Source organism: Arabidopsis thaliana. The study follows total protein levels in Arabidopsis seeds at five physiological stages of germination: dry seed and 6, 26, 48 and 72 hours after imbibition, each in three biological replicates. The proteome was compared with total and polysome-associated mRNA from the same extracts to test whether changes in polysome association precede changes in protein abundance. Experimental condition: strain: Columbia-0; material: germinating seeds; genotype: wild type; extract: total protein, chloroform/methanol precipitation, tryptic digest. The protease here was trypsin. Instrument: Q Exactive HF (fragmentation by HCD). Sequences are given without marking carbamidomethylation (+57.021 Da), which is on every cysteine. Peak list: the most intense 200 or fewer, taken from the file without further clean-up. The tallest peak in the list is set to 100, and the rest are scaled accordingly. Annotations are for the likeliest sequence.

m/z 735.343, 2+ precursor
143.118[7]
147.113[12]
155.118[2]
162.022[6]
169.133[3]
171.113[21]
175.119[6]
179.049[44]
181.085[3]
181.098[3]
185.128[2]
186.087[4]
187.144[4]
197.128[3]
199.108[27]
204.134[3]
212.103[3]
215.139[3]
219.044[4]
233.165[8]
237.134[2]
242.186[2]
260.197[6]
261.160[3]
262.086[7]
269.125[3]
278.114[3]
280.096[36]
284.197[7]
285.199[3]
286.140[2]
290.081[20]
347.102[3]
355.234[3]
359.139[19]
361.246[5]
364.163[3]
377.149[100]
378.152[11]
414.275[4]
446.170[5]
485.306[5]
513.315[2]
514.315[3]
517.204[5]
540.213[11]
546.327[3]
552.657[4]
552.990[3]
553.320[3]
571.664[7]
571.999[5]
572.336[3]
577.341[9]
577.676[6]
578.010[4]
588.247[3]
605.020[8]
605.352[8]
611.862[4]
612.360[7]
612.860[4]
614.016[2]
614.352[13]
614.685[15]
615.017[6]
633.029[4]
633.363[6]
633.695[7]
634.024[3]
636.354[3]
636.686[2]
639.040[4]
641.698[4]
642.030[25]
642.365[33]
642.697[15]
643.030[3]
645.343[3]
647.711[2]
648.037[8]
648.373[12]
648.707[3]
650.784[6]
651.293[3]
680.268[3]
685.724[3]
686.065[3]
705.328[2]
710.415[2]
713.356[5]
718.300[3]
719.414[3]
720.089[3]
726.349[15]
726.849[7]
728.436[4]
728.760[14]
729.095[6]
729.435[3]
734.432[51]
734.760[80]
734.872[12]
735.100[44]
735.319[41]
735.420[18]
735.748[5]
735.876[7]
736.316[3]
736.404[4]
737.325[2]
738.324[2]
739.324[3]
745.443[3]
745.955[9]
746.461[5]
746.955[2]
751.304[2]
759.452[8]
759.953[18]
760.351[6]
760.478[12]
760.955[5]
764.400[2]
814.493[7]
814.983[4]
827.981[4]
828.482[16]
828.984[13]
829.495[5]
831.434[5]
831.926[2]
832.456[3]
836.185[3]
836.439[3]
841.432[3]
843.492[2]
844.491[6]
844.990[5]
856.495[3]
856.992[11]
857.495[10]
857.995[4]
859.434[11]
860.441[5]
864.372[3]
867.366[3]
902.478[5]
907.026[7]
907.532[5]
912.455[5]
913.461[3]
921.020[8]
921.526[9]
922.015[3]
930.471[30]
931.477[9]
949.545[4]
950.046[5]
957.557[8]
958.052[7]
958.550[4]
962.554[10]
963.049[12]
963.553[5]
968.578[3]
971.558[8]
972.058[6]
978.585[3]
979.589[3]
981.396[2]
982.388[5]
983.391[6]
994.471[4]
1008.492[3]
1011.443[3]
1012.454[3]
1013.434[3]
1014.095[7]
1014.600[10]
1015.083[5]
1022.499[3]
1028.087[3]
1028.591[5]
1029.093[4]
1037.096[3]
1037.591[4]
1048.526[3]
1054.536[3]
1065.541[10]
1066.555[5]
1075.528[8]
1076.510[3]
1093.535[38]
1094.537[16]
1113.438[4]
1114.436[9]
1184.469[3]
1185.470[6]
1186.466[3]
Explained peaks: {"179.049": "y1+", "280.096": "y2+", "377.149": "y3+", "540.213": "y4+", "414.275": "b4+", "485.306": "b5+", "645.343": "b6+", "859.434": "b8+", "930.471": "b9+", "1093.535": "b10+", "262.086": "y2-H2O+", "359.139": "y3-H2O+", "841.432": "b8-H2O+", "912.455": "b9-H2O+", "1075.528": "b10-H2O+", "1076.510": "b10-NH3+", "831.434": "a8+", "902.478": "a9+", "1065.541": "a10+", "286.140": "int DVA", "347.102": "int ACD", "446.170": "int ACDV", "378.152": "y3+ M+1", "860.441": "b8+ M+1", "913.461": "b9-H2O+ M+1", "931.477": "b9+ M+1", "1094.537": "b10+ M+1"}
First choice: KTLAACDVAYPTC
How sure: 0.99
Also possible: none
Formula: C62H100N16O21S2; Monoisotopic mass: 1468.6690 Da; Neutral mass: 1468.671 Da